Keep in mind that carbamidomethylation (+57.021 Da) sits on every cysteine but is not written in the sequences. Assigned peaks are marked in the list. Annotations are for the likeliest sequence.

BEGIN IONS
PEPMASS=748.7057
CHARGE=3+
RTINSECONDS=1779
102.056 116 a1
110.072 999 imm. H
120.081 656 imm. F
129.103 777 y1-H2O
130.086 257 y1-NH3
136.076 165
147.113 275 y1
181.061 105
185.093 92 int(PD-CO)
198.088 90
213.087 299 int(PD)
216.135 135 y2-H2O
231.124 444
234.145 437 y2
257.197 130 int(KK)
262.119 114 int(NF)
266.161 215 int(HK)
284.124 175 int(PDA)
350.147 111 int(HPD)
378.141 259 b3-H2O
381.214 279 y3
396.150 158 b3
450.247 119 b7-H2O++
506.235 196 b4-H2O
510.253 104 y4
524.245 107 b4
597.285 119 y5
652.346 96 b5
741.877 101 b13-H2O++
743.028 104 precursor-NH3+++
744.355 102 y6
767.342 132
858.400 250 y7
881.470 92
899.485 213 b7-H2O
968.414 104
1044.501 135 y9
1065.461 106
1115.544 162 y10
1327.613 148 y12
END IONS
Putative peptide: EEHKKKHPDASVNFSEFSK (confidence 0.99)
Mods: none; Calculated mass: 2243.0971 Da; Precursor error: -0.8 ppm; Source protein: High mobility group protein B1 (HMGB1, P09429); Taxon: Homo sapiens; Residues whose order the peaks leave open: E1-H3, K6-H7, P8-D9, S11-V12

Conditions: The specimen is from Homo sapiens. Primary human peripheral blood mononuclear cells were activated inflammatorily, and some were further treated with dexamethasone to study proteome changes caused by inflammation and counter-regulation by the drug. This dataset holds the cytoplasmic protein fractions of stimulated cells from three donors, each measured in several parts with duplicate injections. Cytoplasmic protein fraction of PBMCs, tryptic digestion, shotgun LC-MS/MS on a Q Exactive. Sample conditions: material: peripheral blood mononuclear cells; treatment: inflammatory stimulation; extract: cytoplasmic protein fraction; method: Q Exactive, shotgun LC-MS/MS. Digestion: trypsin. The fragmentation method was HCD.